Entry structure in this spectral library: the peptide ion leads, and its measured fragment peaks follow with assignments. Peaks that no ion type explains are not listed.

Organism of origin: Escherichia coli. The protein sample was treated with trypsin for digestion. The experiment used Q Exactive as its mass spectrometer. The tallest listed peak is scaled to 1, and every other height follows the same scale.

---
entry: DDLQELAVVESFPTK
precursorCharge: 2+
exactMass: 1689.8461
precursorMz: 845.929
mz: [345.21, 977.53, 906.49, 807.42, 344.15, 492.28, 258.11, 601.24, 231.06, 242.15, 708.36, 579.31, 472.20, 371.19, 147.11, 785.37, 248.16, 316.15, 229.12, 129.10, 230.11, 327.20, 120.08, 230.15]
intensity: [1.000, 0.589, 0.406, 0.375, 0.350, 0.338, 0.313, 0.298, 0.268, 0.253, 0.224, 0.211, 0.196, 0.178, 0.157, 0.083, 0.078, 0.066, 0.063, 0.058, 0.053, 0.050, 0.048, 0.048]
annotation: ["y3", "y9", "y8", "y7", "b3", "y4", "int. QE", "b5", "b2", "int. LQ", "y6", "y5", "b4", "int. LQE", "y1", "b7", "y2", "a3", "int. DL", "y1-H2O", "int. QE-CO", "y3-H2O", "imm(F)", "y2-H2O"]
How sure: confident, 99%

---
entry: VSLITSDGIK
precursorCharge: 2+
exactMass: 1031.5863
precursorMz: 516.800
mz: [86.10, 72.08, 620.33, 187.11, 282.18, 733.41, 159.11, 199.18, 129.10, 317.22, 933.53, 84.08, 147.11, 173.13, 846.50, 519.28, 201.12, 432.25, 227.18, 169.10, 300.19, 88.04]
intensity: [1.000, 0.691, 0.201, 0.156, 0.152, 0.147, 0.139, 0.126, 0.089, 0.087, 0.079, 0.078, 0.075, 0.074, 0.065, 0.062, 0.060, 0.059, 0.042, 0.038, 0.034, 0.033]
annotation: ["imm(L/I)", "imm(V)", "y6", "b2", "b3-H2O", "y7", "a2", "int. LI-CO", "y1-H2O", "y3", "y9", "imm(K-NH3)", "y1", "int. SL-CO", "y8", "y5", "int. SL", "y4", "int. LI", "b2-H2O", "b3", "imm(D)"]
How sure: confident, 99%

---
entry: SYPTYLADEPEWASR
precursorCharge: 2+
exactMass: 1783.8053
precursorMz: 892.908
mz: [1060.47, 745.36, 223.11, 199.11, 181.10, 989.43, 136.08, 1173.55, 874.40, 362.17, 344.16, 171.11, 1336.63, 175.12, 475.25, 1437.65, 431.19, 519.27, 251.10, 277.15, 262.15, 1534.72, 265.12, 856.40, 333.19, 546.29, 249.16, 661.32, 594.25, 227.10]
intensity: [1.000, 0.902, 0.722, 0.696, 0.674, 0.638, 0.601, 0.590, 0.571, 0.557, 0.535, 0.440, 0.315, 0.242, 0.173, 0.164, 0.161, 0.149, 0.145, 0.140, 0.134, 0.070, 0.068, 0.066, 0.060, 0.057, 0.052, 0.052, 0.048, 0.044]
annotation: ["y9", "y6", "a2", "int. PT", "int. PT-H2O", "y8", "imm(Y)", "y10", "y7", "int. YPT", "int. YPT-H2O", "int. PT-CO", "y11", "y1", "int. PTYL", "y12", "b4-H2O", "y4", "b2", "int. YL", "y2", "y13", "int. TY", "y7-H2O", "y3", "int. PTYLA", "int. YL-CO", "int. PTYLAD", "b5-H2O", "int. EP"]
How sure: confident, 99%

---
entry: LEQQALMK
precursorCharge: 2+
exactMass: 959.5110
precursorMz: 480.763
mz: [86.10, 215.14, 147.11, 84.08, 101.07, 129.10, 243.13, 102.06, 84.04, 130.09, 718.39, 278.15, 701.36, 847.43, 104.05, 462.27, 391.24, 424.22, 328.16, 573.31]
intensity: [1.000, 0.282, 0.140, 0.116, 0.114, 0.108, 0.087, 0.086, 0.078, 0.078, 0.074, 0.069, 0.056, 0.055, 0.054, 0.037, 0.026, 0.023, 0.022, 0.019]
annotation: ["imm(L/I)", "a2", "y1", "imm(K-NH3)", "imm(Q)", "y1-H2O", "b2", "imm(E)", "imm(E-H2O)", "y1-NH3", "y6", "y2", "y6-NH3", "y7", "imm(M)", "y4", "y3", "y7^2", "int. QQA", "y5-NH3"]
How sure: confident, 99%